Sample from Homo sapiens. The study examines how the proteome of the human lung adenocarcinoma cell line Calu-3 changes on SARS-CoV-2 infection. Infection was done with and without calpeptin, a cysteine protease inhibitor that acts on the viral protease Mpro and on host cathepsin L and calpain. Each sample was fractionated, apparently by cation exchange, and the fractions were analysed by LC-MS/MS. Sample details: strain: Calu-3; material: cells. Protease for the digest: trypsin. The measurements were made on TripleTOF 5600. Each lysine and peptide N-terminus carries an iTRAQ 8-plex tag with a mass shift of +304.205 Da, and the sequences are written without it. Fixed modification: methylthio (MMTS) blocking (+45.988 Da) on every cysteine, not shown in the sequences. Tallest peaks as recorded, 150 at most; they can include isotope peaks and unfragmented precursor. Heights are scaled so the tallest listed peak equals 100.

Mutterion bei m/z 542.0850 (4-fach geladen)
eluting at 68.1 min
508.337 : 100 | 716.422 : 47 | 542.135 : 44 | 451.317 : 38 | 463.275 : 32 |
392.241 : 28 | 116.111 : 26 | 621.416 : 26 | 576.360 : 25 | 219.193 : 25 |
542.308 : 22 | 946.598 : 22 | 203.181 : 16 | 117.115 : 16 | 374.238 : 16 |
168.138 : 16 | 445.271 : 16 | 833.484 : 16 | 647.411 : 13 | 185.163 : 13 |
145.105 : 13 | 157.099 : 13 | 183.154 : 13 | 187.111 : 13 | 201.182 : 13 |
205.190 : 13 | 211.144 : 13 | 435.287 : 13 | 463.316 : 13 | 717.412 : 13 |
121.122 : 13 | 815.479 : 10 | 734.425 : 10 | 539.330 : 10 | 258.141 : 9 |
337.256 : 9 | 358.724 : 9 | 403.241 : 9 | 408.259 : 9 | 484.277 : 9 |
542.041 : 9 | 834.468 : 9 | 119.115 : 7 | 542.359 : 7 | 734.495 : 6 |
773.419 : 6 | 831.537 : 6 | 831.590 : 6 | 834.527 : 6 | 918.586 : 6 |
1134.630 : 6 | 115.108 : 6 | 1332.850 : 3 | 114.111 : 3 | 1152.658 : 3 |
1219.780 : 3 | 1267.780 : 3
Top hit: SALASVIMGLSPILGK
Confidence in the match: near certain, 99%
Alternative assignments: none found
Modifications: only the fixed ones; Molecular formula: C84[13C]14H173N23[15N]2O26S; Calculated monoisotopic mass: 2164.3115 Da; Share of listed intensity explained: 58%; From protein: Serine/threonine-protein phosphatase 2A 65 kDa regulatory subunit A alpha isoform (PPP2R1A, P30153); Protein positions: 343-358; Organism: Homo sapiens; Measured neutral mass: 2164.311 Da
Identified fragments: 508.34 -> y2, 716.42 -> b5-H2O, 451.32 -> y1, 463.28 -> b2, 392.24 -> b1, 116.11 -> tag reporter, 621.42 -> y3, 576.36 -> b3, 946.60 -> b7, 117.12 -> tag reporter, 445.27 -> b2-H2O, 833.48 -> b6, 647.41 -> b4, 211.14 -> PI internal, 435.29 -> a2, 121.12 -> tag reporter, 815.48 -> b6-H2O, 734.43 -> b5, 258.14 -> ASV internal, 119.12 -> tag reporter, 734.50 -> y4, 831.54 -> y5, 918.59 -> y6, 1134.63 -> b9, 115.11 -> tag reporter, 114.11 -> tag reporter